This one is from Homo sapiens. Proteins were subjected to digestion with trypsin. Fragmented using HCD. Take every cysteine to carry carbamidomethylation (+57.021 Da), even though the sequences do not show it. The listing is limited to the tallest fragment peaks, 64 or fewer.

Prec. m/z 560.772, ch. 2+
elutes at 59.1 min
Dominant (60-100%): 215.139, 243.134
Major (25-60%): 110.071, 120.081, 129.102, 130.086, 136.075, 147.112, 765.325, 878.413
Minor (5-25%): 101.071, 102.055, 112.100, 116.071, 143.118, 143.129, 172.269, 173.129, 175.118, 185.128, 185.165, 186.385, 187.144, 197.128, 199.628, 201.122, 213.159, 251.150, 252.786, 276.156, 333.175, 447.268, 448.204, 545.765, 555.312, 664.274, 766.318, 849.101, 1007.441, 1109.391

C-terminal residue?
Residue: lysine (K).

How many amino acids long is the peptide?
10 residues long.

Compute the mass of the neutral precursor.
1119.529 Da = 2 × (m/z − 1.00728).

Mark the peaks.
215.139 (a2) | 243.134 (b2) | 765.325 (y7) | 129.102 (y1-H2O) | 878.413 (y8) | 147.112 (y1) | 130.086 (y1-NH3) | 448.204 (y4) | 102.055 (imm. E) | 664.274 (y6) | 333.175 (y3) | 1007.441 (y9) | 276.156 (y2)

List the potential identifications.
LEITSEN(deam)GEK 0.99

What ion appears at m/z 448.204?
The ion y4 gives the peak at m/z 448.204; it corresponds to the last 4 residues (NGEK), charge 1+.

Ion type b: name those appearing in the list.
b2.